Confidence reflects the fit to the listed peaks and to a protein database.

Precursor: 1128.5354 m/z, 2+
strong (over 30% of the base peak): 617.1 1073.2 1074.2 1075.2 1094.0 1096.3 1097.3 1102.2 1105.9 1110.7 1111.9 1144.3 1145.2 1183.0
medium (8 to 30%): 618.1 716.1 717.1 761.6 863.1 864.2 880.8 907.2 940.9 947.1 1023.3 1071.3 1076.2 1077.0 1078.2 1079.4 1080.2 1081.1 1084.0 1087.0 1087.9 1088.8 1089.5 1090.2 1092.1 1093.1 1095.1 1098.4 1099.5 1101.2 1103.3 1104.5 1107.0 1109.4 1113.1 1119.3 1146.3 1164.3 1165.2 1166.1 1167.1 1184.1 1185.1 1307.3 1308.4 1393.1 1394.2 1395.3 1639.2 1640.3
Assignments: 617.1 = y5 | 716.1 = y6 | 863.1 = y7 | 1073.2 = y9 | 1144.3 = y10 | 1307.3 = y11 | 1071.3 = y19^2 | 1183.0 = b11 | 1165.2 = b11-H2O | 1166.1 = b11-NH3 | 1119.3 = precursor-H2O^2 | 618.1 = y5 iso1 | 717.1 = y6 iso1 | 1074.2 = y9 iso1 | 1145.2 = y10 iso1 | 1167.1 = b11-NH3 iso1 | 1184.1 = b11 iso1 | 1308.4 = y11 iso1
Proposed peptide: NSDVVEM(+15.99)ASYAPLFVNVNDR
Match confidence: 90%
Elemental formula: C97H150N26O34S; Calculated mass: 2255.0528 Da; Precursor mass error: +1.5 ppm; Intensity explained: 39%; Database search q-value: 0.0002; Observed mass: 2255.056 Da; Residues whose order the peaks leave open: S2-S9, P12-L13, N16-R20

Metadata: Proteins were cut into peptides with trypsin. Peptides were fragmented with CID. MS2 resolution: low (0.5 m/z tolerance).